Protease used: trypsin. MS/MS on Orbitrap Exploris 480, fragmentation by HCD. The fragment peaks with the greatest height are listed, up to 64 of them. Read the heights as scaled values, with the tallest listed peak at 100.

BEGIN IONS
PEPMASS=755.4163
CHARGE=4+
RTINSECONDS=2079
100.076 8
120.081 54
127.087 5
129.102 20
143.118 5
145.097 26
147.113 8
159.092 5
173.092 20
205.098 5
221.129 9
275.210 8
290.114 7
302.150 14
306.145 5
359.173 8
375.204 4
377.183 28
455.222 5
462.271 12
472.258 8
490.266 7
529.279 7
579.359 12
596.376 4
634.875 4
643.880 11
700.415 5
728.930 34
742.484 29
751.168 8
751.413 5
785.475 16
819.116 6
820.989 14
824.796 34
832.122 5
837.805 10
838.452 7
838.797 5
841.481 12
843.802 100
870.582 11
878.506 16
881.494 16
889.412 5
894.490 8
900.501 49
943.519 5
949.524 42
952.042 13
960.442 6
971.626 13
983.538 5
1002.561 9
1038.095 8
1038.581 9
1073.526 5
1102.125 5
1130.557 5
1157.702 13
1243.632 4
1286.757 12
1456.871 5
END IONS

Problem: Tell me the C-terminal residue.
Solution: Lysine (K).

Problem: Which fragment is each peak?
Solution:
147.11  y1
275.21  y2
742.48  y7
870.58  y8
971.63  y9
1157.70  y10
579.36  y10++
1286.76  y11
643.88  y11++
700.42  y12++
1456.87  y13
728.93  y13++
785.48  y14++
820.99  y15++
878.51  y16++
952.04  y17++
1002.56  y18++
1038.10  y19++
1102.13  y20++
824.80  y23+++
843.80  y24+++
881.49  y25+++
900.50  y26+++
949.52  y27+++
173.09  b2
377.18  b4
490.27  b5
129.10  y1-H2O
634.88  y11-H2O++
943.52  y17-NH3++
302.15  b3-H2O
359.17  b4-H2O
472.26  b5-H2O
529.28  b6-H2O
1130.56  b22-NH3++
145.10  a2
462.27  a5
751.17  parent-NH3++++
205.10  FG internal
306.15  TFG internal
375.20  FGIG internal
596.38  PVGTIK internal
120.08  F immonium
159.09  W immonium
751.41  parent-NH3++++ 13C

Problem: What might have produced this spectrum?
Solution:
  ATFGIGPGDKATFDALGIEWTKPVGTIKK, probability 99%

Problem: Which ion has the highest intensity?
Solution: The ion at m/z 843.802 is y24+++, corresponding to the last 24 residues (GPGDKATFDALGIEWTKPVGTIKK), charge 3+.

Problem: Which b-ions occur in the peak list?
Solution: b2, b4 and b5.

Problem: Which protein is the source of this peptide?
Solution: 5,10-methylenetetrahydromethanopterin reductase (mer, Q6M159, Methanococcus maripaludis), residues 88 to 116.